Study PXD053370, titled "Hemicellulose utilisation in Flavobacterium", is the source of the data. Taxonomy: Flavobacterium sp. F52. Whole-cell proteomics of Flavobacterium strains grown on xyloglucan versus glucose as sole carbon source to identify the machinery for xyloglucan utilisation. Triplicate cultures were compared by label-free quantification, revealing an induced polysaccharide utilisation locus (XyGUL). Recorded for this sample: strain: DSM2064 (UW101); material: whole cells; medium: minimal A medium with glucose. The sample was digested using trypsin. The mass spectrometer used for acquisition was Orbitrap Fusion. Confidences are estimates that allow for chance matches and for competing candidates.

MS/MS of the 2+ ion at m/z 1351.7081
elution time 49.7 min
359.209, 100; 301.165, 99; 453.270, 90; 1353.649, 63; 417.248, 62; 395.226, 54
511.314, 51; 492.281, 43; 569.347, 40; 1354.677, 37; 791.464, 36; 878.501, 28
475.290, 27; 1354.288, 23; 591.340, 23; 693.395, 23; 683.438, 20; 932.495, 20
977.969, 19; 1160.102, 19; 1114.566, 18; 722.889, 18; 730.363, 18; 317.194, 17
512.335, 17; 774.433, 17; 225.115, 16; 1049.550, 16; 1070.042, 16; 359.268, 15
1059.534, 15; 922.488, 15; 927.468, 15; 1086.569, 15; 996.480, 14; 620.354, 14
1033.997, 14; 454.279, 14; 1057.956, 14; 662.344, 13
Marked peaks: 662.344 y(6); 492.281 b(4); 591.340 b(5); 791.464 b(7); 878.501 b(8); 774.433 b(7)-NH3
Likeliest peptide: SKYIVTVSTGATGVADYLLTADDITK
Assignment confidence: about even, 60%
Close rivals: anything else, about even, 40%